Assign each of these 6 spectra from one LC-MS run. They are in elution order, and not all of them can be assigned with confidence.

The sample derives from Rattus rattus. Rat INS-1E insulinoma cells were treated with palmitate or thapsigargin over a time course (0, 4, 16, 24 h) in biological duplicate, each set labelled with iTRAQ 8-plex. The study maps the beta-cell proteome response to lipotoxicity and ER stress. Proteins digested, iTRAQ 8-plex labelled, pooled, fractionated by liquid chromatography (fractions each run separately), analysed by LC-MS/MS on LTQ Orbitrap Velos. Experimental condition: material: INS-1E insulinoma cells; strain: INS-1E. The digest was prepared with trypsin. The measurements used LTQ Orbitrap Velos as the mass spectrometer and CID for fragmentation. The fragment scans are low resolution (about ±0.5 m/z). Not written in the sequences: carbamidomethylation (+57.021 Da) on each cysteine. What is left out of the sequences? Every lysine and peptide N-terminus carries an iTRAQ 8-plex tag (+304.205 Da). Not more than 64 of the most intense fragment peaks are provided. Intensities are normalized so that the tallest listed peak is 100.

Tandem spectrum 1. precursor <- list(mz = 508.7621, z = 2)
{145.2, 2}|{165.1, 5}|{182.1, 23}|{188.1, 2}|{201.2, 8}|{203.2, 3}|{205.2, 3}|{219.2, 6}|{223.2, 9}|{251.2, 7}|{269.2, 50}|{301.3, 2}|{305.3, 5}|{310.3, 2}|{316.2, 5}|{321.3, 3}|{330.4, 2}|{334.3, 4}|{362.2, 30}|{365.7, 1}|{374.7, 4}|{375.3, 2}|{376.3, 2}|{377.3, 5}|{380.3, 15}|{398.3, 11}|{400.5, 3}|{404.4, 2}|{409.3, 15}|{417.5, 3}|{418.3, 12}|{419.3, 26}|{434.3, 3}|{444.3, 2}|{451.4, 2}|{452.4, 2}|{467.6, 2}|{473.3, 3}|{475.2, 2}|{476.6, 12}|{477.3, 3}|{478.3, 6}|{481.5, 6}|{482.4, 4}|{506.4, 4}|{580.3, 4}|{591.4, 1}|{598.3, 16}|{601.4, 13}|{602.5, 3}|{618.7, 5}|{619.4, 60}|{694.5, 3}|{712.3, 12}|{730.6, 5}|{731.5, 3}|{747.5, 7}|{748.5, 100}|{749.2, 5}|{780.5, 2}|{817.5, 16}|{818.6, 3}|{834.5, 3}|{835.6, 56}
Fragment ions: nothing assigned
ID: no reliable match

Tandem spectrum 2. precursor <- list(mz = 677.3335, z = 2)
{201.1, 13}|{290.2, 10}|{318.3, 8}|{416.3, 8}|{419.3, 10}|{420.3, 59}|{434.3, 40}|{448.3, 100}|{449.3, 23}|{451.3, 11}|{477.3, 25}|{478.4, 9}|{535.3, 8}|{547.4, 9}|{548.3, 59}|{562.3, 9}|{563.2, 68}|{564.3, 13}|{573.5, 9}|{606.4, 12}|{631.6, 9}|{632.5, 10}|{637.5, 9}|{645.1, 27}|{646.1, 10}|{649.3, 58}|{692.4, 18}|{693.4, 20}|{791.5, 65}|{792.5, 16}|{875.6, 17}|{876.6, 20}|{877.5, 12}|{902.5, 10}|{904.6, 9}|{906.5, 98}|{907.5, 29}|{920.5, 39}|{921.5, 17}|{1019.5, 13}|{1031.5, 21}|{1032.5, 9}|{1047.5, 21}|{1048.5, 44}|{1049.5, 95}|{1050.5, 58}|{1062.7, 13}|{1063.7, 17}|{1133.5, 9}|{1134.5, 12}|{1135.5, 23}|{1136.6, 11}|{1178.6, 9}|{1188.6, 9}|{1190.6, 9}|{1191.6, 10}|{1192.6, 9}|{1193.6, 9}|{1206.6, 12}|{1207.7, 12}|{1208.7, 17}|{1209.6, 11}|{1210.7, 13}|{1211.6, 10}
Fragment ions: y3+ +LCR = 448.3, y4+ +D = 563.2, y5+ +E = 692.4, y7+ +EV = 920.5, b1+ +E = 434.3, b5+ = 906.5, b6+ +L = 1019.5, y7-H2O+ = 902.5, a2+ = 535.3, y6+ or b4+ = 791.5, y3+ iso1 = 449.3, y4+ iso1 = 564.3, b5+ iso1 = 907.5, y7+ iso1 = 921.5
ID: EEVEDLCR
Assignment confidence: 75%
Next best: n/a

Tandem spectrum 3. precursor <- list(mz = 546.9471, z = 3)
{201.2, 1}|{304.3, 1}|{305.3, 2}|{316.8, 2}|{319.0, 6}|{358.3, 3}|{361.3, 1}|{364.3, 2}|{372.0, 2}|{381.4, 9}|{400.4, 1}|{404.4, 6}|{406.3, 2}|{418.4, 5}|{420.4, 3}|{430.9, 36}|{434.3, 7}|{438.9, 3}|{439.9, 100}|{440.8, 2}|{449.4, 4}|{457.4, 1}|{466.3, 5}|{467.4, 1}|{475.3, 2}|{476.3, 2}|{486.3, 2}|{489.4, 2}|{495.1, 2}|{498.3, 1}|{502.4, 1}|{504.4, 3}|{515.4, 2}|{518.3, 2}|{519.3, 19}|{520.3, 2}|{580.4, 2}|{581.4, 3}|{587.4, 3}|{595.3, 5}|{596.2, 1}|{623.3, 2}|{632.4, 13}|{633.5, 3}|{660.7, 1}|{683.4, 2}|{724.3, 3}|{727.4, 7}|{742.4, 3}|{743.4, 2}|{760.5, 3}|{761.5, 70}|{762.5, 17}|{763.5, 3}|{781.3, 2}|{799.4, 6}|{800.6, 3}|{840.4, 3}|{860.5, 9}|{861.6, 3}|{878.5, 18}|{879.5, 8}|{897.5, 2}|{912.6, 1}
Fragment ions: nothing assigned
ID: unknown

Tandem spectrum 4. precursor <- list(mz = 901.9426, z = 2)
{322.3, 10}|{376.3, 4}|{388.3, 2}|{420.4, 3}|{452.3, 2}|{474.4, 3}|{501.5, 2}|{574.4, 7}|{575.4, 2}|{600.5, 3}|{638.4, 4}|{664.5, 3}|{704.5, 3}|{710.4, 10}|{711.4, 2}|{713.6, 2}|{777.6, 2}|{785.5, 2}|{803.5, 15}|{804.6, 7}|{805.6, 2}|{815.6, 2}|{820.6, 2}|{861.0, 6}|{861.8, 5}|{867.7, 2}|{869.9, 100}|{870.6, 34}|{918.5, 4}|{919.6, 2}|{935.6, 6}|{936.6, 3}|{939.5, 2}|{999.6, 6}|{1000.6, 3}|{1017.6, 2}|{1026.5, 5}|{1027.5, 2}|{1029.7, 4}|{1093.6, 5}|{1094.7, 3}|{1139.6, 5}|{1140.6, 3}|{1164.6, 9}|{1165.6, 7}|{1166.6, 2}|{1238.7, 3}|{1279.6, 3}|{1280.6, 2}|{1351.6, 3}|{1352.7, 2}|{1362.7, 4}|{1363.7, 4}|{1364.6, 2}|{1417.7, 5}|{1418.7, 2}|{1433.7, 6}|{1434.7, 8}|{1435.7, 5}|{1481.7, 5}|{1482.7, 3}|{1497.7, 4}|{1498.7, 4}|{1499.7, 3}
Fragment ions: y2+ +FR = 322.3, y6+ = 710.4, y9+ +GGD = 939.5, y10+ +S = 1026.5, y11+ +I = 1139.6, y12+ +V = 1238.7, b1+ +M[Oxidation] = 452.3, b3+ +LV = 664.5, b4+ +I = 777.6, b8+ = 1093.6, b12+ = 1481.7, y6+ iso1 = 711.4, y10+ iso1 = 1027.5, b8+ iso1 = 1094.7, y11+ iso1 = 1140.6, b12+ iso1 = 1482.7
ID: M[Oxidation]LVISGGDGSEDFR
Assignment confidence: 65%
Next best: n/a

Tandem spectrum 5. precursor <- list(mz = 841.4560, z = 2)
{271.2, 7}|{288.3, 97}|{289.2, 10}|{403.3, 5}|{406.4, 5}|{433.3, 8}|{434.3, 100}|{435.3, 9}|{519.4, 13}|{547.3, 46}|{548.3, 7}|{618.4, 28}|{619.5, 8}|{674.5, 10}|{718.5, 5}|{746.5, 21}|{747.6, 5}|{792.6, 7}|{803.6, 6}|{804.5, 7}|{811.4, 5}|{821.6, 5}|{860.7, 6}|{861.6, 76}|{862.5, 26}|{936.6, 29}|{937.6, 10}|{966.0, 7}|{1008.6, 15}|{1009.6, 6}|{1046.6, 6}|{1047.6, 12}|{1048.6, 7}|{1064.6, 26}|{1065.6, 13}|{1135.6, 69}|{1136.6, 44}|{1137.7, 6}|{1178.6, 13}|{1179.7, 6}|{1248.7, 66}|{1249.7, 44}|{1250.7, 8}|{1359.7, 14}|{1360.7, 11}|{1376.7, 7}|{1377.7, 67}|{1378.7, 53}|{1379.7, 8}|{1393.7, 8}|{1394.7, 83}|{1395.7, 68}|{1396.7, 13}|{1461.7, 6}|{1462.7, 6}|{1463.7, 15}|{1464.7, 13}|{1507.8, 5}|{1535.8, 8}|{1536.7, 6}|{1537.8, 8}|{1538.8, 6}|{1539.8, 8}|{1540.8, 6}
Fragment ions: y4+ = 548.3, y8+ = 936.6, y9+ +Q = 1064.6, y10+ +A = 1135.6, y11+ +L = 1248.7, b2+ +EL = 547.3, b3+ +A = 618.4, b4+ +Q = 746.5, b5+ +G = 803.6, b10+ = 1376.7, b11+ +M = 1507.8, y2-H2O+ = 288.3, y9-NH3+ = 1047.6, b7-NH3+ = 1046.6, b10-NH3+ = 1359.7, a1+ = 406.4, a2+ = 519.4, a4+ = 718.5, b1+ or y3+ = 434.3, b4+ iso1 = 747.6, y8+ iso1 = 937.6, y9-NH3+ iso1 = 1048.6, y9+ iso1 = 1065.6, y10+ iso1 = 1136.6, y11+ iso1 = 1249.7, b10-NH3+ iso1 = 1360.7
ID: ELAQGFLANQMR
Assignment confidence: 98%
Next best: n/a
PTMs: only the fixed ones

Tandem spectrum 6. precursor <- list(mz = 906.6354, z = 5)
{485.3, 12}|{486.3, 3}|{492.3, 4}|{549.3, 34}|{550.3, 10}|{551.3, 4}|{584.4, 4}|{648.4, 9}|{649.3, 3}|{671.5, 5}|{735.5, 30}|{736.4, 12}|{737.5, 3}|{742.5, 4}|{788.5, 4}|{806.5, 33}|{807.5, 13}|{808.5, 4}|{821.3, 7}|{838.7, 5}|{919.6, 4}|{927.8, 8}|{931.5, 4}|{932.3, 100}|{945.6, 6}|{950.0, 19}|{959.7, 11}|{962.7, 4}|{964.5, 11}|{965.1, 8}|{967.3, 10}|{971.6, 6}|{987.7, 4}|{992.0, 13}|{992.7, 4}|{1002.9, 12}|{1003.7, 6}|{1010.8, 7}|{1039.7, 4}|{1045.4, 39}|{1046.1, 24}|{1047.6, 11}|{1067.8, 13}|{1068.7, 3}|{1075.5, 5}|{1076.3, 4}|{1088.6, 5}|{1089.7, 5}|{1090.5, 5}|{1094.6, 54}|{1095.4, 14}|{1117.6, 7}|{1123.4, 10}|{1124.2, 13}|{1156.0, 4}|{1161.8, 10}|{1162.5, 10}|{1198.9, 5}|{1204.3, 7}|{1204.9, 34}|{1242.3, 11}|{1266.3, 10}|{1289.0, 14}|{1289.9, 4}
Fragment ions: y4+ = 492.3, y5+ +G = 549.3, y6+ +V = 648.4, y7+ +S = 735.5, y8+ +A = 806.5, y9+ +L = 919.6, y10+ +Q = 1047.6, b15++ = 959.7, b17++ +SE = 1067.8, b18++ +L = 1124.2, b23+++ = 964.5, b25+++ +DQ = 1045.4, b26+++ +F = 1094.6, b27+++ +S = 1123.4, b28+++ +D = 1161.8, b30+++ +QL = 1242.3, y8-H2O+ = 788.5, b24+++ or b16++ = 1002.9, y11+ or y30+++ = 1162.5, y5+ iso1 = 550.3, y6+ iso1 = 649.3, y7+ iso1 = 736.4, y8+ iso1 = 807.5
ID: NLTANGVASREEEEISELQEDDRDQFSDQLASVGM[Oxidation]LGR
Assignment confidence: 90%
Next best: n/a
PTMs: oxidation on M35